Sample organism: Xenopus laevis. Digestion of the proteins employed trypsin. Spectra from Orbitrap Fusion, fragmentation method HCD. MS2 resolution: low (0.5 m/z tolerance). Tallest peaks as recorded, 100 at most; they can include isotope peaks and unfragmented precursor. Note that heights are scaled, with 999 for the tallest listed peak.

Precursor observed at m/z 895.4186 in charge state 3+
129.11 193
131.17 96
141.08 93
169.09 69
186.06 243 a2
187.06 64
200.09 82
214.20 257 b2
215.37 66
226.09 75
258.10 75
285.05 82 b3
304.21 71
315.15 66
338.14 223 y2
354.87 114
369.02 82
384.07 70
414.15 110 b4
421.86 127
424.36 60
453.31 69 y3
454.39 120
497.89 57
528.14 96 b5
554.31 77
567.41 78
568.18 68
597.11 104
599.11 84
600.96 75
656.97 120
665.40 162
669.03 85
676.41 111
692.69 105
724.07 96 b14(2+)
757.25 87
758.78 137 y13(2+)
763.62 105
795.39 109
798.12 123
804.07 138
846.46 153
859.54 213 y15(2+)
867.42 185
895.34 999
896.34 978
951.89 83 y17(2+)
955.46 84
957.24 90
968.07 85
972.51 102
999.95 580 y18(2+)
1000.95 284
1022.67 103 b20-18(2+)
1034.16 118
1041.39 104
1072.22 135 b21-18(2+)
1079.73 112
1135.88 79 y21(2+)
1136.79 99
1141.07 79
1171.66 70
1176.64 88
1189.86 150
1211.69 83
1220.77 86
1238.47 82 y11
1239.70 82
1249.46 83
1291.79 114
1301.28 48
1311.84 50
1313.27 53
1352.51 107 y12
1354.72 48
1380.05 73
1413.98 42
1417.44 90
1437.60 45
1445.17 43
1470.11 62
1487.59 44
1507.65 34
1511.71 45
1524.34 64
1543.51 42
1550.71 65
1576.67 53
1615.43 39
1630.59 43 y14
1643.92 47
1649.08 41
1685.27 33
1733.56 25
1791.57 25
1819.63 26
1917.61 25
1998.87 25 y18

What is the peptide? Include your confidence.
1) NVAENSAPALSDYNEKVDGSVADYR, probability 99%

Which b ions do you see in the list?
b2, b3, b4, b5 and b14.

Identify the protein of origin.
Occludin (ocln, Q9PUN1), residues 281 to 305 (shared; other genes: 2).

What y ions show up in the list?
y2, y3, y11, y12, y13, y14, y15, y17, y18 and y21.